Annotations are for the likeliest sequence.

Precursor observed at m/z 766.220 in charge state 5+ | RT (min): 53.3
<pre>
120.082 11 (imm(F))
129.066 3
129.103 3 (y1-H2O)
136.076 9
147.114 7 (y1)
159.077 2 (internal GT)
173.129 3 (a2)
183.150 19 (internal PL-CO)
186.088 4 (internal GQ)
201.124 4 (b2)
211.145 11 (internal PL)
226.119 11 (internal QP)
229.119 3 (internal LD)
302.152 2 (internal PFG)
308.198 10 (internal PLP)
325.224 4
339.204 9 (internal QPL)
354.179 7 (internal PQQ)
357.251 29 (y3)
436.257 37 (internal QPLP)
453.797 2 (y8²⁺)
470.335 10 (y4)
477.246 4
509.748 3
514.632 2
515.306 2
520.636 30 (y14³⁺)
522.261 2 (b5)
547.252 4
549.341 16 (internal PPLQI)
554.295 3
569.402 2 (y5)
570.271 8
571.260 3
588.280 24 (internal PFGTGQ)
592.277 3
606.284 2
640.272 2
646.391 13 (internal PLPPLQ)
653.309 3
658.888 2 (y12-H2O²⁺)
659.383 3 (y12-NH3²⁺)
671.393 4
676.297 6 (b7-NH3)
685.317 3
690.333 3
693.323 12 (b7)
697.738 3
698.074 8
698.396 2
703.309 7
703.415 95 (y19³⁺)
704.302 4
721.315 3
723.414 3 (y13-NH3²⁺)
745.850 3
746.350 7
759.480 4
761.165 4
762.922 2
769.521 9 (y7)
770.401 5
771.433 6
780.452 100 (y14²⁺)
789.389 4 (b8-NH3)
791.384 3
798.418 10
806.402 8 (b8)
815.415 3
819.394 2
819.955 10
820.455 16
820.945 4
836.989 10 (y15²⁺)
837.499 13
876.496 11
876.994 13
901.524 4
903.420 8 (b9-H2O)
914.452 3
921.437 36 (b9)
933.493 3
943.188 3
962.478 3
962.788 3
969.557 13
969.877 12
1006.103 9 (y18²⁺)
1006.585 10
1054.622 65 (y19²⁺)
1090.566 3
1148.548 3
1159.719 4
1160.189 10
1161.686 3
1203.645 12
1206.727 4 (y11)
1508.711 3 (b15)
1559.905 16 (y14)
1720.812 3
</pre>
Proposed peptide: LSSSFGNLDPFGTGQPLPPLQIPQQTAQHSIVLPLK selected as M+1 (90%)
Calculated monoisotopic mass: 3825.0465 Da | Backbone bonds with an ion: 17 of 35 | Organism: Homo sapiens

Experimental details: The origin of the sample is Homo sapiens. Proteolysis: trypsin. Fragmentation type: HCD.